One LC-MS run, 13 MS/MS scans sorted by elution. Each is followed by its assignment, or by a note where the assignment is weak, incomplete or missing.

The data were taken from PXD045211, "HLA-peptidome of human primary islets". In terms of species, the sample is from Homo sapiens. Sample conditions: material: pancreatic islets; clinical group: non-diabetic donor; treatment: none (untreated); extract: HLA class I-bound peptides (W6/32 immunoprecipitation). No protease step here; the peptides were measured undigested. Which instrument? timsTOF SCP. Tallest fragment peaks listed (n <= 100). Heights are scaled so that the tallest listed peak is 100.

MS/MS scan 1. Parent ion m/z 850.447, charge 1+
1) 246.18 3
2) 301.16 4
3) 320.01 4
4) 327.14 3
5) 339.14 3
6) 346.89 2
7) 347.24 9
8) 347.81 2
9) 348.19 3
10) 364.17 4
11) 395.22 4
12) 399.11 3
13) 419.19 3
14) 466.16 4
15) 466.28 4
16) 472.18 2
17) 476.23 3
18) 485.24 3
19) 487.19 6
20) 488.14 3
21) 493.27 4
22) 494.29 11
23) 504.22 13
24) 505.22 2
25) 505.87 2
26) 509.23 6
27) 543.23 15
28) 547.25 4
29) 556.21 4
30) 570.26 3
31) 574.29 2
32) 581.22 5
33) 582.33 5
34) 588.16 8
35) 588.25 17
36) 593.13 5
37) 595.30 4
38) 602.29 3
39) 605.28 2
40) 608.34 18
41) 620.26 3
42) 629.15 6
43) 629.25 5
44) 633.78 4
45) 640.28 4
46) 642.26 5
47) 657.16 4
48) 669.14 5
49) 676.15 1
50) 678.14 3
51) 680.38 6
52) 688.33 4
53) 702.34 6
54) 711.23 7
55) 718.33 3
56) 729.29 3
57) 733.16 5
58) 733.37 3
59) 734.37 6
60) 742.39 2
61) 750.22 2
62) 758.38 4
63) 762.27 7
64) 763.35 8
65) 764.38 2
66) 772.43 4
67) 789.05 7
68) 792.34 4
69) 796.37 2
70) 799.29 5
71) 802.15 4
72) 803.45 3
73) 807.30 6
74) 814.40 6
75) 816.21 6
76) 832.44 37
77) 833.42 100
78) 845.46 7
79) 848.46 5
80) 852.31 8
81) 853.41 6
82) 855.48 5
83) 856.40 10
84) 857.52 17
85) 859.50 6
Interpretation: QNGGFTKV
Confidence: 0.95
Competing matches: nothing close
Theoretical neutral mass: 849.4345 Da; Cleavages seen: 5 of 7; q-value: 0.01
Labelled peaks: y2+ = 246.18, y3+ = 347.24, y4+ = 494.29, y6+ = 608.34, b5+ = 504.22, b6+ = 605.28, b7+ = 733.37, b4-H2O+ = 339.14, b5-NH3+ = 487.19, b6-NH3+ = 588.25, a5+ = 476.23, prec-H2O+ = 832.44, prec-NH3+ = 833.42, b5+ M+1 = 505.22

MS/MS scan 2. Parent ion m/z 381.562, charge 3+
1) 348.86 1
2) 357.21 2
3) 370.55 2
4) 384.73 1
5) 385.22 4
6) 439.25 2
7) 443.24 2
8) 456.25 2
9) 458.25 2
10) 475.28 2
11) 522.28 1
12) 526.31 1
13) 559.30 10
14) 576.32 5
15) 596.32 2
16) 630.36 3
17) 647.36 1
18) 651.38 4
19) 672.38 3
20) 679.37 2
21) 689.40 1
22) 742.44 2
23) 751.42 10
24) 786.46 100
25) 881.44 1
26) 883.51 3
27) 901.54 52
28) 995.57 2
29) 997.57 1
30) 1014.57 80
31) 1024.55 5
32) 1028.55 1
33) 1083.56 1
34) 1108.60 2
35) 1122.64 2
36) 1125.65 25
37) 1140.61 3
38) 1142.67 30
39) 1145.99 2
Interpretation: KLDPITGRSR
Confidence: 0.90
Competing matches: nothing close
Theoretical neutral mass: 1141.6568 Da; Cleavages seen: 5 of 9; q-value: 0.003
Labelled peaks: y4+ = 475.28, y5+ = 576.32, y6+ = 689.40, y7+ = 786.46, y9+ = 1014.57, b3+ = 357.21, y4-NH3+ = 458.25, y5-NH3+ = 559.30, y6-NH3+ = 672.38, y7-H2O++ = 384.73, y7-NH3++ = 385.22, b6-NH3+ = 651.38, prec+ = 1142.67, int(LDPI) = 439.25

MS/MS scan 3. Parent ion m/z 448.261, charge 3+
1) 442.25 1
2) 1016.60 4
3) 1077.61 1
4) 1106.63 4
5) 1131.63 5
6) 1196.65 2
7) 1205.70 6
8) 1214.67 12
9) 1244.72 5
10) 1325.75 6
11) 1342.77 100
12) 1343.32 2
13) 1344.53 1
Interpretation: HVYERRLIEK
Confidence: 0.85
Competing matches: nothing close
Theoretical neutral mass: 1341.7517 Da; Cleavages seen: 3 of 9; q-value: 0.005
Labelled peaks: y8+ = 1106.63, y9+ = 1205.70, b9+ = 1196.65, prec-H2O+++ = 442.25, prec+ = 1342.77

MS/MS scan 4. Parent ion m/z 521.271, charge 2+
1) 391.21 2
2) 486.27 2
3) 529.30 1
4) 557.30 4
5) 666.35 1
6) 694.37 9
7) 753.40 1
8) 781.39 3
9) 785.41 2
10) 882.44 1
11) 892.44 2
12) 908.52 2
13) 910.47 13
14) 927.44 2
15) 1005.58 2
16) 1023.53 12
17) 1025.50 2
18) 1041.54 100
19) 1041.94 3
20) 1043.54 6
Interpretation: RISEAHSEL
Confidence: 0.95
Competing matches: nothing close
Theoretical neutral mass: 1040.5251 Da; Cleavages seen: 5 of 8; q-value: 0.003
Labelled peaks: b4+ = 486.27, b5+ = 557.30, b6+ = 694.37, b7+ = 781.39, b7++ = 391.21, b8+ = 910.47, b8-H2O+ = 892.44, a5+ = 529.30, a7+ = 753.40, a8+ = 882.44, prec+ = 1041.54

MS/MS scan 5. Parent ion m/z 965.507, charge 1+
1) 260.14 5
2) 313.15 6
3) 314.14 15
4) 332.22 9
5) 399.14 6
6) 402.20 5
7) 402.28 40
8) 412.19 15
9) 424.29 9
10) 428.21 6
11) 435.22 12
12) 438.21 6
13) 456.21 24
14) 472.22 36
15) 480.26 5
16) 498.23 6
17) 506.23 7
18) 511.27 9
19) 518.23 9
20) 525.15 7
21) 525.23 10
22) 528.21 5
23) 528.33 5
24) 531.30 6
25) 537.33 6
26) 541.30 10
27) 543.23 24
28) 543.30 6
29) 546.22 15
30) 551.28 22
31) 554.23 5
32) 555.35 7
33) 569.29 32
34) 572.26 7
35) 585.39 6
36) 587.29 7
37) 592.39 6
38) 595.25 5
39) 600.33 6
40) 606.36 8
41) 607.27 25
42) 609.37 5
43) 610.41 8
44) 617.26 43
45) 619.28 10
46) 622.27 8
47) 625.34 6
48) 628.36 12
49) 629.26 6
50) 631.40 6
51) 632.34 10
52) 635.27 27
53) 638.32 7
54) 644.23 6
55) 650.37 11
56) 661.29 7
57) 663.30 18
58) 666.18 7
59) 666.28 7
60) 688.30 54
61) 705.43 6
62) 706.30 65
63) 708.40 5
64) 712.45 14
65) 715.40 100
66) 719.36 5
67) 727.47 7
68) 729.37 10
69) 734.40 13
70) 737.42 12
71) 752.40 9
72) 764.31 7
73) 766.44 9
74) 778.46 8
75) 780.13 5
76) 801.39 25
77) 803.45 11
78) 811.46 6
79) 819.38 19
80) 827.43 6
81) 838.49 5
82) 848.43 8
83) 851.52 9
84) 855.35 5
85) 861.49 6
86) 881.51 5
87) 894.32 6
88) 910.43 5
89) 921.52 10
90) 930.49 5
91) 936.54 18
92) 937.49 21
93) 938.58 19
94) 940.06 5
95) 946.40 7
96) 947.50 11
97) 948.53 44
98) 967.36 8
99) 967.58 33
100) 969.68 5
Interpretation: YSPSEAALK
Confidence: 0.95
Competing matches: nothing close
Theoretical neutral mass: 964.4866 Da; Cleavages seen: 6 of 8; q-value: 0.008
Labelled peaks: y4+ = 402.28, y5+ = 531.30, y7+ = 715.40, b6+ = 635.27, b7+ = 706.30, b8+ = 819.38, y6-H2O+ = 600.33, b5-H2O+ = 546.22, b6-H2O+ = 617.26, b7-H2O+ = 688.30, b8-H2O+ = 801.39, a6+ = 607.27, prec-H2O+ = 947.50, int(PSE) = 314.14, int(PSEAA) = 456.21, int(PSEAAL) = 569.29

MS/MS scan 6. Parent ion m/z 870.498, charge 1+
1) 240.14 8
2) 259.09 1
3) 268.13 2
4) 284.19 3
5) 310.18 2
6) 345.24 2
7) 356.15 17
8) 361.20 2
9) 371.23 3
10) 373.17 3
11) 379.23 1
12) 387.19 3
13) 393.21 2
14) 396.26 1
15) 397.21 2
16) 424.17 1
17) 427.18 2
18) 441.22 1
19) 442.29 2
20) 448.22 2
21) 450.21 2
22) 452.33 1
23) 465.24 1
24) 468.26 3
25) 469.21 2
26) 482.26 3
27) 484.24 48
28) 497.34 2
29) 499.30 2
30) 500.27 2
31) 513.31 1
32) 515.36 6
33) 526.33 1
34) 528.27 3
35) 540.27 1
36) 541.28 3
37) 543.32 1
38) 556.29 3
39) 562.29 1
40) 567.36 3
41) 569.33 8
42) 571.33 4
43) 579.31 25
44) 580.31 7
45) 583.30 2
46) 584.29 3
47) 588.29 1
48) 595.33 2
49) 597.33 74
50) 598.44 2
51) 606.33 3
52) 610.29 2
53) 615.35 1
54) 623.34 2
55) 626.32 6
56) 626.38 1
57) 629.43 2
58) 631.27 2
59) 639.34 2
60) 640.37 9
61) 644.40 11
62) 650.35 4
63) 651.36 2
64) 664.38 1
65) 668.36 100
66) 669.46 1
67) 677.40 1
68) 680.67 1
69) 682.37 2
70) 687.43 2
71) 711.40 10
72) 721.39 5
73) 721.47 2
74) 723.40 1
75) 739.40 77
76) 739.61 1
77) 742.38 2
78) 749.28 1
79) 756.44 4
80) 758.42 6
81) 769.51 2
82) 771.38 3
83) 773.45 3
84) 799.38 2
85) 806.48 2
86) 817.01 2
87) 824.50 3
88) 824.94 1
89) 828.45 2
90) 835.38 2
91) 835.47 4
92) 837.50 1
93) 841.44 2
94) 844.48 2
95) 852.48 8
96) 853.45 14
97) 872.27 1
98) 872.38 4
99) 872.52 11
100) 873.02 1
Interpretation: PEEKLAAL
Confidence: 0.95
Competing matches: nothing close
Theoretical neutral mass: 869.4858 Da; Cleavages seen: 7 of 7; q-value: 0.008
Labelled peaks: y5+ = 515.36, y6+ = 644.40, y7+ = 773.45, b3+ = 356.15, b4+ = 484.24, b5+ = 597.33, b6+ = 668.36, b7+ = 739.40, y6-H2O+ = 626.38, y7-NH3+ = 756.44, b5-H2O+ = 579.31, b5-NH3+ = 580.31, b6-H2O+ = 650.35, b7-H2O+ = 721.39, a5+ = 569.33, a6+ = 640.37, a7+ = 711.40, prec-H2O+ = 852.48, int(EE) = 259.09, int(EKL) = 371.23, int(EEK) = 387.19, int(EEKL) = 500.27

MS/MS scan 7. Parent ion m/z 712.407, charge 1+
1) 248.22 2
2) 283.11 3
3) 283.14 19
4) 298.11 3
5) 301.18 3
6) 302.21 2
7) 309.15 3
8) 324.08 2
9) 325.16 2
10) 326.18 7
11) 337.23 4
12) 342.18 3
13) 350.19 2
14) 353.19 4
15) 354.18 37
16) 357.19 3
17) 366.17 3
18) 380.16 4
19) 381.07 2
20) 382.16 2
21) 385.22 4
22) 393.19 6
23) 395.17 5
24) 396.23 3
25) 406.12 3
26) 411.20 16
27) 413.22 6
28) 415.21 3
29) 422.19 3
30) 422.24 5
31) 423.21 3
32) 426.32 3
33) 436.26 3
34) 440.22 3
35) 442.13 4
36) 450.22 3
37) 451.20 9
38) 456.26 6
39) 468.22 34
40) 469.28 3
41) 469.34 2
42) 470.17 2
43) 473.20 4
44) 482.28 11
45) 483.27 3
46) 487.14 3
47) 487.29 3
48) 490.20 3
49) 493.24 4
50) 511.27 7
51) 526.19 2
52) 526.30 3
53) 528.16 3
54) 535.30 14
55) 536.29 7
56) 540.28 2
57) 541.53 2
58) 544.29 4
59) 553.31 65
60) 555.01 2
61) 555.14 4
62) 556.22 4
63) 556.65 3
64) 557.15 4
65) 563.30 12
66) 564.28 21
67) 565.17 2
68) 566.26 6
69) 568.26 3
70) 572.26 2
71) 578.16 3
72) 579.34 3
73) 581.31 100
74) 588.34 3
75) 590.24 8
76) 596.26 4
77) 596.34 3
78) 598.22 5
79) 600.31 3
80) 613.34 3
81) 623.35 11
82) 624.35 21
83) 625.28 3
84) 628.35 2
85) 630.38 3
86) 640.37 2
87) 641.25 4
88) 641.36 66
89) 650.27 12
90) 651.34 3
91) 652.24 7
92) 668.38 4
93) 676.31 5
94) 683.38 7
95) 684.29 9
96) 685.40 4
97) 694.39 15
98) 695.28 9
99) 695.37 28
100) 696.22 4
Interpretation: APGQGGIL
Confidence: 0.95
Competing matches: nothing close
Theoretical neutral mass: 711.3915 Da; Cleavages seen: 6 of 7; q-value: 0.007
Labelled peaks: y3+ = 302.21, y5+ = 487.29, y7+ = 641.36, b4+ = 354.18, b5+ = 411.20, b6+ = 468.22, b7+ = 581.31, y7-NH3+ = 624.35, b5-H2O+ = 393.19, b6-H2O+ = 450.22, b6-NH3+ = 451.20, b7-H2O+ = 563.30, b7-NH3+ = 564.28, a4+ = 326.18, a6+ = 440.22, a7+ = 553.31, prec-H2O+ = 694.39, prec-NH3+ = 695.37, int(PGQ) = 283.14

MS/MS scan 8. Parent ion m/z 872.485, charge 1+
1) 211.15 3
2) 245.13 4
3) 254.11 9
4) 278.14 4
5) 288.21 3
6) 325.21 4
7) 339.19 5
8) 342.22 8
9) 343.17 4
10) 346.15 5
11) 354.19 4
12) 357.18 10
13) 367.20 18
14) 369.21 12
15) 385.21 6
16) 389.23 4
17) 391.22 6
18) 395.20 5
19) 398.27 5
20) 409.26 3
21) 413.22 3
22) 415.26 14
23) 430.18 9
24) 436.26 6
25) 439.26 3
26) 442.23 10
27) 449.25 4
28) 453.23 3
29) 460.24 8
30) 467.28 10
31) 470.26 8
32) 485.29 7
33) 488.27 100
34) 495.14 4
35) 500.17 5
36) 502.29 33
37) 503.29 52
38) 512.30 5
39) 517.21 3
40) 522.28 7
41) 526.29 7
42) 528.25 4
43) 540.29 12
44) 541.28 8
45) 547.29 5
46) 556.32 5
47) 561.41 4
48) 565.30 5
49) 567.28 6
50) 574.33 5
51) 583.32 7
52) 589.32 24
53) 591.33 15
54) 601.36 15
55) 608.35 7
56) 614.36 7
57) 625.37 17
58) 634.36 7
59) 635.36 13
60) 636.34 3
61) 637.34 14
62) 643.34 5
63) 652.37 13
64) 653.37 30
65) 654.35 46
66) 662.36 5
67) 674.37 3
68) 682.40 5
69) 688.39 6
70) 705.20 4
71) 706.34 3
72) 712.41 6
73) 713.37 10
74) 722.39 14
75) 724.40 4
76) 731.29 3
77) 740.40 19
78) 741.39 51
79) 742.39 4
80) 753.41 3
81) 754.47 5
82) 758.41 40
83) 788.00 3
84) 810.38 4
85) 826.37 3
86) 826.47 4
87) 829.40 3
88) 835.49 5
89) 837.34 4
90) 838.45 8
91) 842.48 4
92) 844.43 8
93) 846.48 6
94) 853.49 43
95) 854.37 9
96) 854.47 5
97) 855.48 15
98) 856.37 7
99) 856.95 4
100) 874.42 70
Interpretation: SPSLPTASL
Confidence: 0.95
Competing matches: nothing close
Theoretical neutral mass: 871.4651 Da; Cleavages seen: 7 of 8; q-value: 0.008
Labelled peaks: y4+ = 391.22, y5+ = 488.27, y6+ = 601.36, y7+ = 688.39, b4+ = 385.21, b6+ = 583.32, b7+ = 654.35, b8+ = 741.39, y5-H2O+ = 470.26, b4-H2O+ = 367.20, b6-H2O+ = 565.30, b7-H2O+ = 636.34, prec-H2O+ = 854.47, prec-NH3+ = 855.48, int(PTAS) = 357.18, b8+ M+1 = 742.39

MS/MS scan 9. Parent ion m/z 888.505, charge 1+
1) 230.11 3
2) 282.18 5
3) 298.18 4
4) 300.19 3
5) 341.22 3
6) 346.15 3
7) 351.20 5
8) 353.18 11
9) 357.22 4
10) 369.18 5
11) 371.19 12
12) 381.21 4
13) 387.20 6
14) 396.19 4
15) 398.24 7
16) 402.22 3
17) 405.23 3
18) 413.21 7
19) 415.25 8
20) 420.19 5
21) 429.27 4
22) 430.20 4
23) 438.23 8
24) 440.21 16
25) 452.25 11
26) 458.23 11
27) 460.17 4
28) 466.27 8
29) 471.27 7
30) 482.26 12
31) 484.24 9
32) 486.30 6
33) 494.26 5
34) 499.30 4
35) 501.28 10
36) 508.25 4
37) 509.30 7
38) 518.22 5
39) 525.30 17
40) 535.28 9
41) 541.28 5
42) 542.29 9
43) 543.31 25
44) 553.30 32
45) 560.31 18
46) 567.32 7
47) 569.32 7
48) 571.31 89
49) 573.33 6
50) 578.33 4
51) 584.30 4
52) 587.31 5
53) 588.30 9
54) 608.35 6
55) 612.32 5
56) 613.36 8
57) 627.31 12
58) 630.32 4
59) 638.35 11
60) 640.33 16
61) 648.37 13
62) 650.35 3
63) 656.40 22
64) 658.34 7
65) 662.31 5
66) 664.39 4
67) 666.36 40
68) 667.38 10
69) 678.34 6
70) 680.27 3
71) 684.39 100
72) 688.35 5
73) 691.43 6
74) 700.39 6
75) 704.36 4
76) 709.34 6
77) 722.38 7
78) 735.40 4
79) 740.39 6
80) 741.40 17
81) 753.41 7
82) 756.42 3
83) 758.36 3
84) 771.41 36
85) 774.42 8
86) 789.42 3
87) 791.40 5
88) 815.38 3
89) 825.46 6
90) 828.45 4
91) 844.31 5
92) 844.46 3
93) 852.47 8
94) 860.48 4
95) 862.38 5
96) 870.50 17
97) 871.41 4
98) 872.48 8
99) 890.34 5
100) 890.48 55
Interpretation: APTTSLISV
Confidence: 0.90
Competing matches: nothing close
Theoretical neutral mass: 887.4964 Da; Cleavages seen: 4 of 8; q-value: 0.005
Labelled peaks: b4+ = 371.19, b5+ = 458.23, b6+ = 571.31, b7+ = 684.39, y3-H2O+ = 300.19, b4-H2O+ = 353.18, b5-H2O+ = 440.21, b6-H2O+ = 553.30, b8-H2O+ = 753.41, a6+ = 543.31, a7+ = 656.40, prec-H2O+ = 870.50, int(TSLI) = 415.25, int(PTTSLI) = 613.36

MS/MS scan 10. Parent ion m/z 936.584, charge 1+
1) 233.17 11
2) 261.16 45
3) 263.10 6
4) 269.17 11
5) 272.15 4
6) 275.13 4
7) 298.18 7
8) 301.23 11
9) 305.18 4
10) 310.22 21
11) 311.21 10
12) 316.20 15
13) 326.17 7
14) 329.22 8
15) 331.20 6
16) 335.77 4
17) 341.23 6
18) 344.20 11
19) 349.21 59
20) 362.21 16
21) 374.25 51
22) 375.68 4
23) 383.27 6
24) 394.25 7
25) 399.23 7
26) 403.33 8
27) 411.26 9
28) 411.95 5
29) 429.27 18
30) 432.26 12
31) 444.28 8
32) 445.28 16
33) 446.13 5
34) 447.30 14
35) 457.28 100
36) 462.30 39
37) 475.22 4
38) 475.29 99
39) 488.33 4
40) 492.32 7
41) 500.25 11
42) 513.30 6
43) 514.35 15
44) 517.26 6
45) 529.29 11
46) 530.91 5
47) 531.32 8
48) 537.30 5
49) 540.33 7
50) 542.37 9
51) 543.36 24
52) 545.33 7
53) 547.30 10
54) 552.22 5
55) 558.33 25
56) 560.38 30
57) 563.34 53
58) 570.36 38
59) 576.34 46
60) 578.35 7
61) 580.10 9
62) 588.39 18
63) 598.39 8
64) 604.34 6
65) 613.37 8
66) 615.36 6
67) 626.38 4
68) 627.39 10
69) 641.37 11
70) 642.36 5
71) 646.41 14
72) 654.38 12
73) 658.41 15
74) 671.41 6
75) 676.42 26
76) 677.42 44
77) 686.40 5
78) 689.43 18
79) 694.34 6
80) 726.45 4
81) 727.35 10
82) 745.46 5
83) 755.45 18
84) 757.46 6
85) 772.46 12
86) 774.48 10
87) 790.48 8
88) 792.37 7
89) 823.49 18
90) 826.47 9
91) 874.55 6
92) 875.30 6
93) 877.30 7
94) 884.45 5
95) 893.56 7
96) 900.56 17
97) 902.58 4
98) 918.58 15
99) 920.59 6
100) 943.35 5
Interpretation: LFLTLTTK
Confidence: 0.60
Competing matches: LFLTLTKT (0.35)
Another sequence also explains some of the peaks.
Labelled peaks for the leading candidate: y3+ = 349.21, y4+ = 462.30, y5+ = 563.34, y6+ = 676.42, y7+ = 823.49, b2+ = 261.16, b3+ = 374.25, b4+ = 475.29, b5+ = 588.39, b6+ = 689.43, b7+ = 790.48, y3-H2O+ = 331.20, y4-H2O+ = 444.28, y4-NH3+ = 445.28, y5-H2O+ = 545.33, y6-H2O+ = 658.41, b4-H2O+ = 457.28, b5-H2O+ = 570.36, b6-H2O+ = 671.41, b7-H2O+ = 772.46, a2+ = 233.17, a4+ = 447.30, a5+ = 560.38, prec-H2O+ = 918.58, int(FLT-H2O) = 344.20, int(FLT) = 362.21, int(LTLT) = 429.27

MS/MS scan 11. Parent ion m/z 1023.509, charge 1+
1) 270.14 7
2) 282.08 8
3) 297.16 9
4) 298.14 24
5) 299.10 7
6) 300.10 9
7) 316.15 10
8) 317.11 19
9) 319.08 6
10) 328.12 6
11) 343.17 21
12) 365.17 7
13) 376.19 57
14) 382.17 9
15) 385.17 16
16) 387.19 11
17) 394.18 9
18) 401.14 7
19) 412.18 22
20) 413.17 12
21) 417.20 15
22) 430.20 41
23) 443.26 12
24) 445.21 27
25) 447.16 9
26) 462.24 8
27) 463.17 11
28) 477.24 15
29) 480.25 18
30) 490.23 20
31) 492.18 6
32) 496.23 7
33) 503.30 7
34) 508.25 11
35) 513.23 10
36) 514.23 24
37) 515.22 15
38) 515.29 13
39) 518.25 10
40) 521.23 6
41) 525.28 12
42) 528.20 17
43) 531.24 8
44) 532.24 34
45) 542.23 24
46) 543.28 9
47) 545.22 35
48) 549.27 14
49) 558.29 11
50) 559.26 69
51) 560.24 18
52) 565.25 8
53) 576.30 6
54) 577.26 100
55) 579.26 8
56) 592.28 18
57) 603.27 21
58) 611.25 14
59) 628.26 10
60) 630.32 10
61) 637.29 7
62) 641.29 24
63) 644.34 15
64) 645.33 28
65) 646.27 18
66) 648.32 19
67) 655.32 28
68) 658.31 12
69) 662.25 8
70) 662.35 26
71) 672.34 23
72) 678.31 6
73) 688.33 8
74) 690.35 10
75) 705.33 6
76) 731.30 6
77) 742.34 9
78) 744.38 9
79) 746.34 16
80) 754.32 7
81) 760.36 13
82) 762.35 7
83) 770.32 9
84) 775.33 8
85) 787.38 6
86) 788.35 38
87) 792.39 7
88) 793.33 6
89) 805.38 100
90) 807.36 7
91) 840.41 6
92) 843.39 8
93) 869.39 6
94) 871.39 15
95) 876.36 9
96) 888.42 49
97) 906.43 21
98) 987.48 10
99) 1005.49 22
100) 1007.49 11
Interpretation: FLDNSLDTV
Confidence: 0.95
Competing matches: nothing close
Theoretical neutral mass: 1022.4920 Da; Cleavages seen: 6 of 8; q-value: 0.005
Labelled peaks: y6+ = 648.32, b3+ = 376.19, b4+ = 490.23, b5+ = 577.26, b6+ = 690.35, b7+ = 805.38, b8+ = 906.43, y3-H2O+ = 316.15, y6-H2O+ = 630.32, b5-H2O+ = 559.26, b5-NH3+ = 560.24, b6-H2O+ = 672.34, b7-H2O+ = 787.38, b7-NH3+ = 788.35, b8-H2O+ = 888.42, a4+ = 462.24, a5+ = 549.27, a6+ = 662.35, prec-H2O+ = 1005.49, int(DNS-H2O) = 299.10, int(DNS) = 317.11, int(LDN) = 343.17, int(SLDT) = 417.20, int(LDNS) = 430.20

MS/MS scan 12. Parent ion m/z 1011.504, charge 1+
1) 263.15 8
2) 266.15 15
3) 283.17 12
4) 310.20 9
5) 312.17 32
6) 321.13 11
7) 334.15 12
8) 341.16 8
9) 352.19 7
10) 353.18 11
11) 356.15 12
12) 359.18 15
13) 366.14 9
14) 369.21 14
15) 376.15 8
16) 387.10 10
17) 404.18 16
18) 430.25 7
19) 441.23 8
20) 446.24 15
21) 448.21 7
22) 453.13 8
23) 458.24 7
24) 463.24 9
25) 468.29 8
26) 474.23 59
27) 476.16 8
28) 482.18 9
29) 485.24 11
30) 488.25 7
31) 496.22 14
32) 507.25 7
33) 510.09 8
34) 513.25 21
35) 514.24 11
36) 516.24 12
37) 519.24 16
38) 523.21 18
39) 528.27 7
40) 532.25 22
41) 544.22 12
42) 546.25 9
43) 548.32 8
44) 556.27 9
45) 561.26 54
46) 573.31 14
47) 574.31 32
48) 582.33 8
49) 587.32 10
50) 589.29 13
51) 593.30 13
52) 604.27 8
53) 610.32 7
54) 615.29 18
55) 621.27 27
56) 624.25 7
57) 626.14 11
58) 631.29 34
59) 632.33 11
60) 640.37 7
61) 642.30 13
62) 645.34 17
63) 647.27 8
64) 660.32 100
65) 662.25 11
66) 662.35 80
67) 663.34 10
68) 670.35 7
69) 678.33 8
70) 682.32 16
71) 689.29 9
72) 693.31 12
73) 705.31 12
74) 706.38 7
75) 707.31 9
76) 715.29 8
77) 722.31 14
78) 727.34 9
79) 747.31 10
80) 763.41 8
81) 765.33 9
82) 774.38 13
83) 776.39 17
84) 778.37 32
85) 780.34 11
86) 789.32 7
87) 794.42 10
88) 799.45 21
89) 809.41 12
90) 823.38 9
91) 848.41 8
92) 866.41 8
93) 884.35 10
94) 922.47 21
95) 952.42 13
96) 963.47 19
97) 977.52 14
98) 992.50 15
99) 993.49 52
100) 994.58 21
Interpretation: AMFPNVYVA
Confidence: 0.95
Competing matches: nothing close
Theoretical neutral mass: 1010.4895 Da; Cleavages seen: 4 of 8; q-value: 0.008
Labelled peaks: y3+ = 352.19, y6+ = 662.35, y7+ = 809.41, b6+ = 660.32, b7+ = 823.38, b5-NH3+ = 544.22, b6-H2O+ = 642.30, a6+ = 632.33, prec-H2O+ = 993.49, int(FPNV) = 458.24, int(PNVY) = 474.23, int(PNVYV) = 573.31, y6+ M+1 = 663.34

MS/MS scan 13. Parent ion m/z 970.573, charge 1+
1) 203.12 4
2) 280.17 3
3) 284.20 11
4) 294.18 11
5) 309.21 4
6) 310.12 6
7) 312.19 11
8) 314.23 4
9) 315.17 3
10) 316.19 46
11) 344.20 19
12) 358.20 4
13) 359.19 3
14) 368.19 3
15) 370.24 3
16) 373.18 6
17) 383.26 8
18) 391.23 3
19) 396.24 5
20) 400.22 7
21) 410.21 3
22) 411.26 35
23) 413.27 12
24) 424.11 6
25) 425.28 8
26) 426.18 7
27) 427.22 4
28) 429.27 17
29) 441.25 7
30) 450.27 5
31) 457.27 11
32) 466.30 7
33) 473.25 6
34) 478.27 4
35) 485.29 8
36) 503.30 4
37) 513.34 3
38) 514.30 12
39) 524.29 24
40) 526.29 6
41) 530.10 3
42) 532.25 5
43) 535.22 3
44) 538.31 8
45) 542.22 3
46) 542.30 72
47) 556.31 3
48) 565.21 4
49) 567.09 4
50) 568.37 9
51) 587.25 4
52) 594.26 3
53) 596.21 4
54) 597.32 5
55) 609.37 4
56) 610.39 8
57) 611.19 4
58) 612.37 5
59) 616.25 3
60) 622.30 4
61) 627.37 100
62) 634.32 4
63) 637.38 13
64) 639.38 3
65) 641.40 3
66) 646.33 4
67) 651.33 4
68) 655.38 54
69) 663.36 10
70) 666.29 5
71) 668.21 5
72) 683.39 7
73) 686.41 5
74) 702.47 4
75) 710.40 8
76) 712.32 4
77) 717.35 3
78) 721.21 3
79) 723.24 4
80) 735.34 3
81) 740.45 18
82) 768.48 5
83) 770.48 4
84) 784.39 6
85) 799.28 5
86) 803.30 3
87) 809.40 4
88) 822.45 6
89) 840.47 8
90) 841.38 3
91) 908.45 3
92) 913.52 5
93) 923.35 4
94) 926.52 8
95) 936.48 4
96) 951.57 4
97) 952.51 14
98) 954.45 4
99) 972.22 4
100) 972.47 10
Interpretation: VMIPTLPSI
Confidence: 0.90
Competing matches: nothing close
Theoretical neutral mass: 969.5569 Da; Cleavages seen: 5 of 8; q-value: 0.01
Labelled peaks: y3+ = 316.19, y4+ = 429.27, y6+ = 627.37, y7+ = 740.45, b3+ = 344.20, b4+ = 441.25, b5+ = 542.30, b6+ = 655.38, y4-H2O+ = 411.26, y6-H2O+ = 609.37, b5-H2O+ = 524.29, b6-H2O+ = 637.38, a2+ = 203.12, a4+ = 413.27, a5+ = 514.30, int(IPT-H2O) = 294.18, int(IPT) = 312.19, int(IPTL) = 425.28